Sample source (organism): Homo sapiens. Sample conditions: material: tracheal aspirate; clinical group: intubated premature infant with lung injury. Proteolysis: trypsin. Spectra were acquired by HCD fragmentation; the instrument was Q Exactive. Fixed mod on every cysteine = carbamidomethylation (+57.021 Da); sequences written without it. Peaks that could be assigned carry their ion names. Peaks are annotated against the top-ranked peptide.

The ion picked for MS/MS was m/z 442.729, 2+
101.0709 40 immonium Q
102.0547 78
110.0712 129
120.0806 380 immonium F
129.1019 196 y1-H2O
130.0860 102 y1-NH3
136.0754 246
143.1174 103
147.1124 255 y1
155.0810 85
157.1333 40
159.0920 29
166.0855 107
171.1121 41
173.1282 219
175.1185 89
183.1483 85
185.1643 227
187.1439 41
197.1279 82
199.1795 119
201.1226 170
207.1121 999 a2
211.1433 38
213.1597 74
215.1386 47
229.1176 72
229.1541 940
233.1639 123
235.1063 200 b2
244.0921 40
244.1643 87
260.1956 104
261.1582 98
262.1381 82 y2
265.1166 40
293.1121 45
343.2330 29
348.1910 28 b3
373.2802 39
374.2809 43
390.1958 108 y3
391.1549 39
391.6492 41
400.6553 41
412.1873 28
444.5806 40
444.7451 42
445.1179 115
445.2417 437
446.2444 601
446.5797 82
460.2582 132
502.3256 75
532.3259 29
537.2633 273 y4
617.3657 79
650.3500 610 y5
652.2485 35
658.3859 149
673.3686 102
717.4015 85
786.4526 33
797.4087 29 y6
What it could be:
- SFLFQDK (confident)
Modified residues: none; Chemical formula: C42H61N9O12; Bonds covered: 6 of 6; Order not shown by the fragments: none